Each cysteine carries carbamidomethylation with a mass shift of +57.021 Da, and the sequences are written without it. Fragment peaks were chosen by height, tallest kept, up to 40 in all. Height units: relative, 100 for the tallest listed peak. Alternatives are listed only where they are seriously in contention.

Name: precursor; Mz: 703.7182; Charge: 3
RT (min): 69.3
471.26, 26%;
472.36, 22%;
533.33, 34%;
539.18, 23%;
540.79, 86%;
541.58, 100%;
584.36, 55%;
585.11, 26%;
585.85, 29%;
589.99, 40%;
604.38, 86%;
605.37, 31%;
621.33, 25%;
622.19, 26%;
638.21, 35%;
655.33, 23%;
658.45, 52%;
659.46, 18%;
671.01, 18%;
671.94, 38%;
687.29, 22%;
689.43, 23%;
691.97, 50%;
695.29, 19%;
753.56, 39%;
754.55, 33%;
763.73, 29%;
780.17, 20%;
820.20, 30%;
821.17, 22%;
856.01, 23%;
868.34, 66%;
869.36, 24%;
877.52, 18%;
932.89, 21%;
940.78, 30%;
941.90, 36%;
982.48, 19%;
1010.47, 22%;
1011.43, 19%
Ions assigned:
- 533.33: y5+
- 604.38: y6+ +A
- 868.34: y8+ +YT
- 763.73: y14++
- 820.20: y15++ +I
- 471.26: b4+
- 584.36: b5+ +I
- 585.85: b10++
- 621.33: b11++ +A
- 753.56: b13++ +YT
- 780.17: b14-H2O++
- 605.37: y6+ isotope
- 869.36: y8+ isotope
Match: IDELIKPVFDAYTAETGVK
Assignment confidence: 99%
Mods: none
Theoretical neutral mass: 2108.1041 Da
Precursor error: +13.6 ppm
Intensity explained: 36%

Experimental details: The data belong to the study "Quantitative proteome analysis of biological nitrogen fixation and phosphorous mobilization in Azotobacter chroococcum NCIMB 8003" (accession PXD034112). Sample details: organism: Azotobacter chroococcum; strain: NCIMB 8003; material: cells. Protein digestion was performed with trypsin. Instrument used: Orbitrap Fusion. Fragmentation used: CID. Fragment tolerance: 0.5 m/z.